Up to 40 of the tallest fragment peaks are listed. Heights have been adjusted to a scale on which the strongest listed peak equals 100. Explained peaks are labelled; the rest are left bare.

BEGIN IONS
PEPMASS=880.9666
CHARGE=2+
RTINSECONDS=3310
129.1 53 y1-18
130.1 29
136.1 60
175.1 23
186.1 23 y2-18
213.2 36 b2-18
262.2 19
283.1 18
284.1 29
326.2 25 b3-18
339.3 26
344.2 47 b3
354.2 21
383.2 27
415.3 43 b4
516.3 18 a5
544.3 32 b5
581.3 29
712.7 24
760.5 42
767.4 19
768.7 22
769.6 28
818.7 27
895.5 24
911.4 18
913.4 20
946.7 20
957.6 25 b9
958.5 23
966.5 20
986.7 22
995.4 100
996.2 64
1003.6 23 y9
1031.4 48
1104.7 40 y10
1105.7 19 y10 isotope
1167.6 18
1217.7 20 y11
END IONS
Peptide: (ac)-STLAEITAQETELKGK [highly likely, 90%]
Error: -1.0 ppm | Intensity explained: 33% | Backbone bonds with an ion: 6 of 15 | Source protein: Calponin-homology (CH) domain-containing protein (A0A913WSB9) | Position in protein: 2-17 | Species: Exaiptasia diaphana | Neutral mass: 1759.919 Da | Order not fixed by the main ion series: S1-L3, A8-Q9, E10-K16

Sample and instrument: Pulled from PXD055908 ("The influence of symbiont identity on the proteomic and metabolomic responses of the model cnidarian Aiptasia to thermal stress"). Material from Exaiptasia diaphana was analysed. Recorded for this sample: material: host tissue fraction (symbionts removed). Protease: trypsin. Acquisition details: instrument Orbitrap Fusion Lumos, fragmentation HCD. Expect fragment mass errors of up to 0.5 m/z.